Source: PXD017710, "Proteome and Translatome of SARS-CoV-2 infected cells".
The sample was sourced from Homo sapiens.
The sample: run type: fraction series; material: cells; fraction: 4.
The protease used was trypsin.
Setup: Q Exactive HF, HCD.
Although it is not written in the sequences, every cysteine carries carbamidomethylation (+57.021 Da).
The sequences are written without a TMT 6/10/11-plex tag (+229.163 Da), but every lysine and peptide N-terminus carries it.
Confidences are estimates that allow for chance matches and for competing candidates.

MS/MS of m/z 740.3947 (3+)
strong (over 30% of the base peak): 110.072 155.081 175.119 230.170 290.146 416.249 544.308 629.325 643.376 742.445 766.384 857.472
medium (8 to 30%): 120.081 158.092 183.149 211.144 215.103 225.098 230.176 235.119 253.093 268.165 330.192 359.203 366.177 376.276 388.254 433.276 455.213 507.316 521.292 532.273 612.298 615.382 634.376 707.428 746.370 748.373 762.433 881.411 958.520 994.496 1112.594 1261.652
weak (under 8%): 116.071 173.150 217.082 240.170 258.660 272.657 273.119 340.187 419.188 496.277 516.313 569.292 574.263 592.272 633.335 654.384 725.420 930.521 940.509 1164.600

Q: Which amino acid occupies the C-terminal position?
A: R (arginine).

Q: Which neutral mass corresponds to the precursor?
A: Subtract 1.00728 from the m/z and multiply the result by 3: 2218.162 Da.

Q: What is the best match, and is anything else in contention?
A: WQVVDTPGILDHPLEDR 99%

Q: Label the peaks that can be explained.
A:
m/z 110.072: immonium H
m/z 155.081: internal PG
m/z 158.092: y1-NH3+
m/z 175.119: y1+
m/z 183.149: internal PL-CO
m/z 211.144: internal PL
m/z 215.103: internal VD
m/z 217.082: internal DT
m/z 225.098: internal DH-CO
m/z 230.170: tag ion
m/z 235.119: internal HP
m/z 253.093: internal DH
m/z 268.165: internal PGI
m/z 273.119: y2-NH3+
m/z 290.146: y2+
m/z 340.187: internal PLE
m/z 366.177: internal LDH
m/z 388.254: a1+
m/z 416.249: b1+
m/z 419.188: y3+
m/z 455.213: internal PLED
m/z 496.277: internal PGILD
m/z 516.313: a2+
m/z 532.273: y4+
m/z 544.308: b2+
m/z 612.298: y5-NH3+
m/z 615.382: a3+
m/z 629.325: y5+
m/z 633.335: internal PGILDH
m/z 643.376: b3+
m/z 725.420: b4-NH3+
m/z 742.445: b4+
m/z 748.373: y6-H2O+
m/z 766.384: y6+
m/z 857.472: b5+
m/z 881.411: y7+
m/z 930.521: a6+
m/z 940.509: b6-H2O+
m/z 958.520: b6+
m/z 994.496: y8+
m/z 1112.594: b8+
m/z 1164.600: y10+
m/z 1261.652: y11+

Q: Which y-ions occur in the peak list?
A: y1, y2, y3, y4, y5, y6, y7, y8, y10 and y11.

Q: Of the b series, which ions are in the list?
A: b1, b2, b3, b4, b5, b6 and b8.

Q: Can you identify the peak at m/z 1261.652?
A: That peak, m/z 1261.652, is y11+: the last 11 residues (PGILDHPLEDR), charge 1+.

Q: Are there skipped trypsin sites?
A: Count: 0.